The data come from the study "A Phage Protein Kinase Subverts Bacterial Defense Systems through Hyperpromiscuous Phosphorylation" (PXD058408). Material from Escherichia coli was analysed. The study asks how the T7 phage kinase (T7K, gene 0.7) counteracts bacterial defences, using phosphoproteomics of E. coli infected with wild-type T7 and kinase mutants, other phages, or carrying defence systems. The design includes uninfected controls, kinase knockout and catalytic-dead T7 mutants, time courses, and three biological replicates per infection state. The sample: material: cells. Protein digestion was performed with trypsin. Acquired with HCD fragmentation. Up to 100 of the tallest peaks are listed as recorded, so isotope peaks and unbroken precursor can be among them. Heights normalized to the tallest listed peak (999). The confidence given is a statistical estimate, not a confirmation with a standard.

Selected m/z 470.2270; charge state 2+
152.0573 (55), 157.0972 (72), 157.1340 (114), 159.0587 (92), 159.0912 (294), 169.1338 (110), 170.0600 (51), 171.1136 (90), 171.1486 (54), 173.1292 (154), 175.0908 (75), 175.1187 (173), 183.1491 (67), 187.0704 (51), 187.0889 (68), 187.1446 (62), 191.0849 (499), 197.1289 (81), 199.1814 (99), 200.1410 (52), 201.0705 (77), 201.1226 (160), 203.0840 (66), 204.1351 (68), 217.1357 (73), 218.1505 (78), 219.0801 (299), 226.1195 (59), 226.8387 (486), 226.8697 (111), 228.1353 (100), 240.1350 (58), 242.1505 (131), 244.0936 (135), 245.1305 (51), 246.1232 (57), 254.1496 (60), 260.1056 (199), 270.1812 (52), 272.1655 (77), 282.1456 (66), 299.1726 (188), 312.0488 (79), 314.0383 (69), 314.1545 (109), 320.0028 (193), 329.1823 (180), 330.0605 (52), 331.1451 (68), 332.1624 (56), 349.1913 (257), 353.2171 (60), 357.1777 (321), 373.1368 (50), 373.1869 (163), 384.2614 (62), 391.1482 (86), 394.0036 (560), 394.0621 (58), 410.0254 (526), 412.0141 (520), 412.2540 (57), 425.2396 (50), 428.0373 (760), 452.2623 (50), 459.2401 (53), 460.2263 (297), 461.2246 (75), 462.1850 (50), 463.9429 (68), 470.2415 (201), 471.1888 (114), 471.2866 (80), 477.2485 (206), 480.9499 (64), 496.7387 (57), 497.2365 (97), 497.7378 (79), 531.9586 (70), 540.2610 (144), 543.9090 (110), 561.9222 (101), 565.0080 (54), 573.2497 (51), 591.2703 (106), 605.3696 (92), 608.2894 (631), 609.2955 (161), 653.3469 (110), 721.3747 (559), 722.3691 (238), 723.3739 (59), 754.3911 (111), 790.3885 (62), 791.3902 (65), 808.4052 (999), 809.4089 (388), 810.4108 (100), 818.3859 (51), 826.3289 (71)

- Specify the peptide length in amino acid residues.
  The peptide is 8 residues long.

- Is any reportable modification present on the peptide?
  None to report.

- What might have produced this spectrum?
  * MSLMQMAK 99%

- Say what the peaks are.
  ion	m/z
a2	191.08
y2-H2O	200.14
b2-H2O	201.07
y2-NH3	201.12
y2	218.15
b2	219.08
b3-H2O	314.15
int(QMA)	331.15
b3	332.16
y3	349.19
int(MQM)	391.15
y4-H2O	459.24
y4-NH3	460.23
int(MQMA)	462.19
y4	477.25
b5-H2O	573.25
b5	591.27
y5	608.29
y5 13C	609.30
y6	721.37
y7-H2O	790.39
y7	808.41
y7 13C	809.41
y7 13C2	810.41

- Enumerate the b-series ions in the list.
  b2, b3 and b5.